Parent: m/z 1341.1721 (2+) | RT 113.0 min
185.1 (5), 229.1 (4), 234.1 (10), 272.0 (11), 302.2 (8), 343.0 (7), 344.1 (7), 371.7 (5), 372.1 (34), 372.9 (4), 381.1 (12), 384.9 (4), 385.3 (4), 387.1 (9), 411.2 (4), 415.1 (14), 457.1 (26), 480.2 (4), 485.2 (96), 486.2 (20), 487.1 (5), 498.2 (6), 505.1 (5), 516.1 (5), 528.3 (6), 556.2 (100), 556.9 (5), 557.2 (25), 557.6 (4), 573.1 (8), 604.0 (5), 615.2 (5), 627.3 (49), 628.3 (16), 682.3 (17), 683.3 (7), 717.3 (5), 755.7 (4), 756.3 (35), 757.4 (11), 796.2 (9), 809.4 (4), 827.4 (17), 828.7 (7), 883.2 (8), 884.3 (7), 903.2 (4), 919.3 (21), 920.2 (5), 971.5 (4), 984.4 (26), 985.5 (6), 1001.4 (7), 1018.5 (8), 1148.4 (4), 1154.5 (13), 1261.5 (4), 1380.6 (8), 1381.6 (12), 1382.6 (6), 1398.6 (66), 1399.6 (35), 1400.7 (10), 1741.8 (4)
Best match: [Gln->pyro-Glu]-QFLLAAEAIDDIPFGITSNSDVFSK (confident, 99%)
Calculated monoisotopic mass: 2680.3272 Da
Explained intensity: 76%
Cleavages seen: 17 of 24
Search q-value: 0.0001
Order taken from the database: Q1-L3, D10-I12, G15-I16, S20-D21, S24-K25
Labelled peaks:
185.1 5 none
229.1 4 none
234.1 10 y2
272.0 11 none
302.2 8 none
343.0 7 none
344.1 7 a3
371.7 5 none
372.1 34 b3
372.9 4 b3 isotope
381.1 12 y3
384.9 4 none
385.3 4 none
387.1 9 none
411.2 4 none
415.1 14 none
457.1 26 a4
480.2 4 y4
485.2 96 b4
486.2 20 b4 isotope
487.1 5 none
498.2 6 none
505.1 5 none
516.1 5 none
528.3 6 a5
556.2 100 b5
556.9 5 none
557.2 25 none
557.6 4 none
573.1 8 none
604.0 5 none
615.2 5 none
627.3 49 b6
628.3 16 b6 isotope
682.3 17 y6
683.3 7 y6 isotope
717.3 5 none
755.7 4 none
756.3 35 b7
757.4 11 b7 isotope
796.2 9 y7
809.4 4 b8-18
827.4 17 b8
828.7 7 none
883.2 8 y8
884.3 7 none
903.2 4 none
919.3 21 y17-18^2+ or y17-17^2+
920.2 5 none
971.5 4 none
984.4 26 y9
985.5 6 y9 isotope
1001.4 7 none
1018.5 8 none
1148.4 4 none
1154.5 13 y11
1261.5 4 none
1380.6 8 b13
1381.6 12 y13-17
1382.6 6 y13-17 isotope
1398.6 66 y13
1399.6 35 y13 isotope
1400.7 10 none
1741.8 4 y16

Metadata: The enzyme used for digestion was trypsin. The technique used to fragment the peptides was HCD. Low-resolution MS/MS; allow 0.5 m/z on fragment masses.